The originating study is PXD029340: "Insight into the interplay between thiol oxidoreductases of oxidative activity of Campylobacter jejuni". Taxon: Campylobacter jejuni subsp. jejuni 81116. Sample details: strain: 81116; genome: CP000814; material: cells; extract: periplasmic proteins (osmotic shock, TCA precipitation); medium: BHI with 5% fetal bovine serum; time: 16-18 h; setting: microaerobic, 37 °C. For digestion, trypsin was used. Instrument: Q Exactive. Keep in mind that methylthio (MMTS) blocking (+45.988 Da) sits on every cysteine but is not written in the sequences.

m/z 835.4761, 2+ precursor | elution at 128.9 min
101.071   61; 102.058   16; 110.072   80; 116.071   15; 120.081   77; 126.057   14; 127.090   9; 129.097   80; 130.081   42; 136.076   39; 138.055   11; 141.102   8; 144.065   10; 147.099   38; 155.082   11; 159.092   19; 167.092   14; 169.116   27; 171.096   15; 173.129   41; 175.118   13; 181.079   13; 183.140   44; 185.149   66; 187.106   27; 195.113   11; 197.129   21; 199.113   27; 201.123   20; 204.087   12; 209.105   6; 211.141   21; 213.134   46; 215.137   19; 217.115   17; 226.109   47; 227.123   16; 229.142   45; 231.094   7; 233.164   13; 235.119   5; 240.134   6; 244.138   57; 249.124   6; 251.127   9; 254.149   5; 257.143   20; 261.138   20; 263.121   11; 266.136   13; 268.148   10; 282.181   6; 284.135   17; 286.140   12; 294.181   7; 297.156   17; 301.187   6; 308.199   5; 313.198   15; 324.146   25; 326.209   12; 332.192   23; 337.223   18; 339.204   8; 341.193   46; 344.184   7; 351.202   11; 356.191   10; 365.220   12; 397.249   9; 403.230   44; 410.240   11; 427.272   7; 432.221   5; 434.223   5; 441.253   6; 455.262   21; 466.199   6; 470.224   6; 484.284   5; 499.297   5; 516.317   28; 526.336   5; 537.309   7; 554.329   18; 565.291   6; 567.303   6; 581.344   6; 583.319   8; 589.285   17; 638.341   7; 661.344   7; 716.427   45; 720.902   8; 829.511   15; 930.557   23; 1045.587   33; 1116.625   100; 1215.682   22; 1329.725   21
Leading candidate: VLQNVADTISLIAGQK [firm, 99%]
Elemental formula: C73H128N20O24 | Theoretical neutral mass: 1668.9410 Da | Precursor error: -2.0 ppm | Bond coverage: 10 of 15 | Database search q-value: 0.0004 | Source protein: Large ribosomal subunit protein uL5 (rplE, A8FP09) | Protein positions: 49-64 | Precursor neutral mass: 1668.938 Da | Residues the ladder does not order: V1-Q3, S10-L11, G14-K16
Annotated peaks:
mz,ion
101.071,imm. Q
286.140,internal-VAD
332.192,y3
356.191,internal-LQN
403.230,y4
455.262,b4
516.317,y5
526.336,a5
537.309,b5-NH3
554.329,b5
716.427,y7
829.511,y8
930.557,y9
1045.587,y10
1116.625,y11
1215.682,y12
1329.725,y13